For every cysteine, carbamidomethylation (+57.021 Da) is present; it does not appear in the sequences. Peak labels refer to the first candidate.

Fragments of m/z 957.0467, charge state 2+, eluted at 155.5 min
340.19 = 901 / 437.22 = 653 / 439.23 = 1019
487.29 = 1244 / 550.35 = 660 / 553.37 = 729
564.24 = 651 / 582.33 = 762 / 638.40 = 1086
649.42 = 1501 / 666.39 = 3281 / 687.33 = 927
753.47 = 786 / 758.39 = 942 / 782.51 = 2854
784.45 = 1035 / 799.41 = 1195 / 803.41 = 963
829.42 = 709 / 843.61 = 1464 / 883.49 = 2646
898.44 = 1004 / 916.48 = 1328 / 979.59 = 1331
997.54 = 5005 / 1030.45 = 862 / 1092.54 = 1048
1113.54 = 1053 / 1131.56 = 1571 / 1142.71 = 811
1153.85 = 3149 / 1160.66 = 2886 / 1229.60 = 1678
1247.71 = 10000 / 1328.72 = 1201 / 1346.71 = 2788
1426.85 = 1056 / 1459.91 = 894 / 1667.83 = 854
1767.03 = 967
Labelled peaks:
y4	487.29
y7	782.51
y8	883.49
y9	997.54
y10	1160.66
y11	1247.71
y12	1346.71
y13	1459.91
y15^2	843.61
b6	666.39
b7	753.47
b8	916.48
b9	1030.45
b10	1131.56
b13	1426.85
b15	1667.83
b16	1767.03
y9-H2O	979.59
y10-H2O	1142.71
y11-H2O	1229.60
y12-H2O	1328.72
b4-NH3	437.22
b5-NH3	550.35
b6-NH3	649.42
b8-H2O	898.44
b10-H2O	1113.54
a6	638.40
Candidate: LNPELVSYNTPVVQLVK
Conf.: 99%
Alternative assignments: none found
Mods: none
Monoisotopic mass: 1912.0670 Da
Precursor error: +6.2 ppm
Explained intensity: 79%
Stretches of unproven order: L1-N2, P3-E4, P11-V13, Q14-L15

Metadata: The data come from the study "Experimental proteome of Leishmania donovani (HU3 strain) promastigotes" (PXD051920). The sample was taken from Leishmania donovani. Conditions of this sample: strain: HU3; material: promastigote cells; time: mid-logarithmic growth phase; medium: RPMI with 10% fetal bovine serum and hemin. Digestion: trypsin. Acquisition instrument: LTQ Orbitrap Velos. MS2 resolution: low (0.5 m/z tolerance).